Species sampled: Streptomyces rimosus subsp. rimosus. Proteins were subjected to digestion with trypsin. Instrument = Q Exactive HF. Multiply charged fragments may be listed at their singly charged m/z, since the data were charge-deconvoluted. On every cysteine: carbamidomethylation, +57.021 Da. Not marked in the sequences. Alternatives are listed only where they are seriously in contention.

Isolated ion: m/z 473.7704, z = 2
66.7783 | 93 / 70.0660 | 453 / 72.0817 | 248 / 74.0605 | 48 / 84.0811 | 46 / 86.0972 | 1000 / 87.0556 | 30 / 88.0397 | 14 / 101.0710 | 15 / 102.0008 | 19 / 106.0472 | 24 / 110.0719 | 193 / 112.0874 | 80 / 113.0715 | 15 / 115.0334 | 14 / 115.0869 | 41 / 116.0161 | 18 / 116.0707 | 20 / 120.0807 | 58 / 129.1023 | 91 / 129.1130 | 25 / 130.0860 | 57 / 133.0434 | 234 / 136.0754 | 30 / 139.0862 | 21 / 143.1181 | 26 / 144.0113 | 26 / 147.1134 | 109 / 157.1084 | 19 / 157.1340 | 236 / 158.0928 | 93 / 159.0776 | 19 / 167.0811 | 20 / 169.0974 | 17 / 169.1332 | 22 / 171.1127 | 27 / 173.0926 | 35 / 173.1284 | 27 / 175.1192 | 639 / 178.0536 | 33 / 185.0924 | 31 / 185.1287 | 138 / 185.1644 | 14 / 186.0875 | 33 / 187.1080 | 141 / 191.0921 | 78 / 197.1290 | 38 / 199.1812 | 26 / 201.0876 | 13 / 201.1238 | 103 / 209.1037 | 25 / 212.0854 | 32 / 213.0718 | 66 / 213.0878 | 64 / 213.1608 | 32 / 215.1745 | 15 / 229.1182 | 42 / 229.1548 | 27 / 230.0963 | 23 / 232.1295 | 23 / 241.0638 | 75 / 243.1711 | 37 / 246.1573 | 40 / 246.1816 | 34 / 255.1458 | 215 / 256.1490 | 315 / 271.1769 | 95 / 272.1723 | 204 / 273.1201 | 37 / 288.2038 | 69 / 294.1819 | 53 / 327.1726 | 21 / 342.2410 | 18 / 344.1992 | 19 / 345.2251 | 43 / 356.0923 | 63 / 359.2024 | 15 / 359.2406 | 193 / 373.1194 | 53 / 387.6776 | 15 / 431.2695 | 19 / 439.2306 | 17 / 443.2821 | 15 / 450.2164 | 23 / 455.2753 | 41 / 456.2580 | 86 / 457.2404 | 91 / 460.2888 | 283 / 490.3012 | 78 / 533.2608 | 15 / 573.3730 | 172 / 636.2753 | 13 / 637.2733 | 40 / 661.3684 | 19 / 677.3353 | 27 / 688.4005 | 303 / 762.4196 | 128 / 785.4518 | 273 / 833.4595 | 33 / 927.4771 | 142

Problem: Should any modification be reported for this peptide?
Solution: No, none.

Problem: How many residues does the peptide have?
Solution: The peptide has 9 residues.

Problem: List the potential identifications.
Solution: LATGNPVFK - confident

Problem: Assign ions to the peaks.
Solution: 147.1134 y1 | 294.1819 y2 | 490.3012 y4 | 661.3684 y6 | 762.4196 y7 | 833.4595 y8 | 185.1287 b2 | 457.2404 b5 | 129.1023 y1-H2O | 130.0860 y1-NH3 | 439.2306 b5-H2O | 157.1340 a2 | 273.1201 int. TGN | 344.1992 int. PVF | 70.0660 P immonium | 72.0817 V immonium | 74.0605 T immonium | 84.0811 K-NH3 immonium | 86.0972 L/I immonium | 87.0556 N immonium | 120.0807 F immonium

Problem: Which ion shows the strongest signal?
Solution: The m/z 86.0972 peak is L/I immonium, meaning the immonium ion of leucine or isoleucine.

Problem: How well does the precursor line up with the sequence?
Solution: The theoretical value, m/z 473.7715, yields a relative error of -2.2 ppm.

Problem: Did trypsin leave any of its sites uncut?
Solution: Zero missed sites.